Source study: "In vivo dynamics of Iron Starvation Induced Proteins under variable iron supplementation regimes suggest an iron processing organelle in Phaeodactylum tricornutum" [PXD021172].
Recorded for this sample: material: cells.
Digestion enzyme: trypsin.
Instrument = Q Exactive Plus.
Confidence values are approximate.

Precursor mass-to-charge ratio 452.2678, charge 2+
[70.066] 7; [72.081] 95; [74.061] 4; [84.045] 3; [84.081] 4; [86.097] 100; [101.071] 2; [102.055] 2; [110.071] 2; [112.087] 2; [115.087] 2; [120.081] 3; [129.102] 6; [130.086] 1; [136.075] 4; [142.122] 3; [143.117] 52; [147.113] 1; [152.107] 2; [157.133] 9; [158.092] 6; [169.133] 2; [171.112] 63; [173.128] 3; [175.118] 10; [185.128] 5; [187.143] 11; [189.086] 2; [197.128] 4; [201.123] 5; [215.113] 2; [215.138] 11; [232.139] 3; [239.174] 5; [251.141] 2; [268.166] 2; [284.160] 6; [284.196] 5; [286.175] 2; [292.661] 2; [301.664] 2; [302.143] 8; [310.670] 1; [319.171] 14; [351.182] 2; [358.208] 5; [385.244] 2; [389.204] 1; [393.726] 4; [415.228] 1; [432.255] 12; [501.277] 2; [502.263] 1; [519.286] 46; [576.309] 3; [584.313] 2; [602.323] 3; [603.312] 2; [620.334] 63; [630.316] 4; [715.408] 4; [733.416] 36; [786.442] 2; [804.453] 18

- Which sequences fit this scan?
  VALTSISGR 99%

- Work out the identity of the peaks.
  imm(V) at 72.081; imm(T) at 74.061; imm(L/I) at 86.097; imm(R-NH3) at 112.087; a2 at 143.117; int AL-CO at 157.133; y1-NH3 at 158.092; b2 at 171.112; int SI-CO at 173.128; y1 at 175.118; int AL at 185.128; int LT-CO at 187.143; int TS at 189.086; int LT-H2O at 197.128; int SI at 201.123; y2-NH3 at 215.113; int LT at 215.138; y2 at 232.139; y5-H2O²⁺ at 251.141; int ALT-H2O at 268.166; b3 at 284.196; int ALT at 286.175; y6-H2O²⁺ at 301.664; y3-NH3 at 302.143; y6²⁺ at 310.670; y3 at 319.171; y7-H2O²⁺ at 358.208; b4 at 385.244; int TSIS at 389.204; y8-H2O²⁺ at 393.726; y4-NH3 at 415.228; y4 at 432.255; y5-H2O at 501.277; y5-NH3 at 502.263; y5 at 519.286; y6-H2O at 602.323; y6-NH3 at 603.312; y6 at 620.334; y7-H2O at 715.408; y7 at 733.416; y8-H2O at 786.442; y8 at 804.453

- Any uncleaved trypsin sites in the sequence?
  Missed cleavages: none.

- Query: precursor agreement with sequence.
  Referenced to the computed m/z of 452.2665, the error is +2.8 ppm.

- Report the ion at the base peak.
  The m/z 86.097 peak is imm(L/I), meaning the immonium ion of leucine or isoleucine.